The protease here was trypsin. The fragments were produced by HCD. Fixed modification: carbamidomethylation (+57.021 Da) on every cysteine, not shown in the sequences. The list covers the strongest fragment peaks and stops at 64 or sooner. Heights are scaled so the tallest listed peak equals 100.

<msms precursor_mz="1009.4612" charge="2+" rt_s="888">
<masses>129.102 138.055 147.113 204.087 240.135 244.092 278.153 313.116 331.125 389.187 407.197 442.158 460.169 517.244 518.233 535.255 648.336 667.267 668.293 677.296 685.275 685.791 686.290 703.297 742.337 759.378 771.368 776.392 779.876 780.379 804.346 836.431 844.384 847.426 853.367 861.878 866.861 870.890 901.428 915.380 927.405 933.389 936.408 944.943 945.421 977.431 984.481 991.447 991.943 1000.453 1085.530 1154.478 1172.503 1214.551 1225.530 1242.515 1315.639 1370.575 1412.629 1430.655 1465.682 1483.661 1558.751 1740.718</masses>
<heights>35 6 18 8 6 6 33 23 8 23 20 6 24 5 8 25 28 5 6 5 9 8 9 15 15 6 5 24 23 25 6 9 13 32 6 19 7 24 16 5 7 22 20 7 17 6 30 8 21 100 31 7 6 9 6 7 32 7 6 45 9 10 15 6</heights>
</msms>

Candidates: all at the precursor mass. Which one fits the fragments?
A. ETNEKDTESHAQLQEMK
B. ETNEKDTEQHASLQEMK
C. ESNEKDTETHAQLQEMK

Best fit: C
Count the b and y ions that match: 16 for A, 12 for B and 27 for C.

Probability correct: 99%
Explained peaks: 129.10 y1-H2O; 147.11 y1; 244.09 int. NE; 278.15 y2; 313.12 b3-H2O; 331.13 b3; 389.19 y3-H2O; 407.20 y3; 442.16 b4-H2O; 460.17 b4; 517.24 y4-H2O; 518.23 y4-NH3; 535.26 y4; 648.34 y5; 685.28 b6-H2O; 685.79 b12++; 686.29 b12++ 13C; 703.30 b6; 742.34 b13++; 759.38 y6-NH3; 771.37 y13-NH3++; 776.39 y6; 779.88 y13++; 780.38 y13++ 13C; 804.35 b7; 847.43 y7; 861.88 b15-H2O++; 870.89 b15++; 901.43 y15++; 915.38 b8-H2O; 927.41 b16-H2O++; 933.39 b8; 936.41 b16++; 944.94 y16++; 984.48 y8; 1000.45 precursor-H2O++; 1085.53 y9; 1154.48 b10-NH3; 1242.52 b11; 1315.64 y11; 1370.58 b12; 1412.63 y12-H2O; 1430.66 y12; 1465.68 b13-H2O; 1483.66 b13; 1558.75 y13